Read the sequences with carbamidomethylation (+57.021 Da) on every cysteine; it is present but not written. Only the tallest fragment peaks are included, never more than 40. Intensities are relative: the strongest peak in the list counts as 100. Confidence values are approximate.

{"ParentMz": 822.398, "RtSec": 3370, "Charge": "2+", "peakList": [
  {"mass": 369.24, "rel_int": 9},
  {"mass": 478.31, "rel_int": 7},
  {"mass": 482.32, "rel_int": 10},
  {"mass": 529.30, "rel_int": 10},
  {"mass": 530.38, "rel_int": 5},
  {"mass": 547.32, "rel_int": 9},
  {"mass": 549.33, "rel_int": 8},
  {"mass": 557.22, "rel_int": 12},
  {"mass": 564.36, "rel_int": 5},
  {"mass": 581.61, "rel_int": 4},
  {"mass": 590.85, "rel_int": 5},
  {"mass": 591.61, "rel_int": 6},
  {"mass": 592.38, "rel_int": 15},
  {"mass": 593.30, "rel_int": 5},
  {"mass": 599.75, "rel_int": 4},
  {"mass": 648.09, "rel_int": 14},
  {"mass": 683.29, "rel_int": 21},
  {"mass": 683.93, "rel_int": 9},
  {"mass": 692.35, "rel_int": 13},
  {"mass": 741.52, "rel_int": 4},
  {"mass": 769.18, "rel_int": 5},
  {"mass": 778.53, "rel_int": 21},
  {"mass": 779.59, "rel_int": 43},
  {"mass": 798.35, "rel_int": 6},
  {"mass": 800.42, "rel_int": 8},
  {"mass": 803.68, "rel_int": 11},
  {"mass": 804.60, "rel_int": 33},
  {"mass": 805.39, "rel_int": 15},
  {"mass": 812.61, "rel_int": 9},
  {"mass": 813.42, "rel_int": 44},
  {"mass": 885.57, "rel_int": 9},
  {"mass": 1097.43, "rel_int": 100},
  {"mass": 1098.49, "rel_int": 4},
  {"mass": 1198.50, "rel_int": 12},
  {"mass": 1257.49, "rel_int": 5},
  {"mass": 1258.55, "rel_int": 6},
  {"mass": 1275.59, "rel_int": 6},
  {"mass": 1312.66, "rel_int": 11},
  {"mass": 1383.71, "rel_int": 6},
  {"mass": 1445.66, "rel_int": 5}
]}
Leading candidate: IFANTPDSGCVLGMR[Label:13C(6)]
Probability correct: 99%
Chemical formula: C63[13C]6H112N20O22S2
Monoisotopic mass: 1642.7903 Da
Matched intensity: 60%
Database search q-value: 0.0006
Precursor neutral mass: 1642.781 Da
Stretches of unproven order: I1-F2, P6-D7, G9-V11, G13-R15
Fragment ions: 369.24 is y3, 482.32 is y4, 798.35 is y7, 885.57 is y8, 1097.43 is y10, 549.33 is y10(2+), 1198.50 is y11, 599.75 is y11(2+), 1312.66 is y12, 1383.71 is y13, 692.35 is y13(2+), 547.32 is b5, 1275.59 is b12, 564.36 is y5-NH3, 590.85 is y11-H2O(2+), 648.09 is y12-H2O(2+), 683.29 is y13-H2O(2+), 529.30 is b5-H2O, 1257.49 is b12-H2O, 1258.55 is b12-NH3, 1445.66 is b14-H2O, 813.42 is parent-H2O(2+), 1098.49 is y10 iso1

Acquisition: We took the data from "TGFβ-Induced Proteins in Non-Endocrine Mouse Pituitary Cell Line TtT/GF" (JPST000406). The biological material was derived from Mus musculus. Experimental condition: strain: TtT/GF; material: cultured cells; silac mix: vehicle (light) and TGFβ (heavy); fraction: fraction 11. Peptides were generated by digestion with trypsin. These spectra were measured on LTQ Orbitrap. Fragments were measured at unit resolution, so match them within 0.5 m/z.